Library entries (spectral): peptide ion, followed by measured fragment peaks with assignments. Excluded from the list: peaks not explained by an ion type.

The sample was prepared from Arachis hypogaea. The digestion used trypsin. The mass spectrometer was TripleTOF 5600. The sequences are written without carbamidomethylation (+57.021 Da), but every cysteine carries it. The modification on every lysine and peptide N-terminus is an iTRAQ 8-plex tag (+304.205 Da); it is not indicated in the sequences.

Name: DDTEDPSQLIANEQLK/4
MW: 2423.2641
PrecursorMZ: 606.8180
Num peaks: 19
185.0925 58 PS internal
216.0981 67 SQ internal
305.2105 43 whole tag
420.2338 282 b1
426.2304 142 PSQL internal
451.3179 678 y1
535.2589 368 b2
564.4065 203 y2
618.3046 85 b3-H2O
636.3087 144 b3
675.4279 50 y3-NH3
737.3516 48 a4
747.3400 38 b4-H2O
765.3474 140 b4
862.3569 68 b5-H2O
880.3790 999 b5
1006.5750 61 y6
1046.4567 47 b7-H2O
1287.6067 50 b9-H2O
Match confidence: very high, 99%

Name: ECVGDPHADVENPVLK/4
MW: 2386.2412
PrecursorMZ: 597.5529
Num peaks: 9
110.0715 860 immonium H
434.2525 558 b1
451.3128 999 y1
564.4045 784 y2
594.2871 182 b2
643.2997 208 b9²⁺
757.3505 251 b11²⁺
814.3632 299 b12²⁺
865.4111 839 b5
Match confidence: very high, 99%

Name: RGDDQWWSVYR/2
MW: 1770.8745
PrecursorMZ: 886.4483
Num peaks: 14
136.0766 195 immonium Y
159.0904 304 immonium W
175.1209 843 y1
321.1577 281 y2-NH3
461.3105 171 b1
524.2841 177 y4
633.3599 130 b3
748.3839 974 b4
877.4422 433 prec-H2O²⁺
877.9266 999 prec-NH3²⁺
1006.4761 135 y7-H2O
1024.4932 888 y7
1139.5322 130 y8
1311.5707 236 y10
Match confidence: very high, 99%

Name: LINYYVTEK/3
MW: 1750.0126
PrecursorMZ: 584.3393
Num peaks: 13
136.0777 999 immonium Y
305.2127 56 whole tag
390.3088 94 a1
418.2989 482 b1
451.3170 283 y1
531.3878 149 b2
562.3422 52 y2-H2O
580.3554 107 y2
645.4284 63 b3
681.4141 98 y3
780.4722 259 y4
808.4856 228 b4
971.5493 86 b5
Match confidence: very high, 99%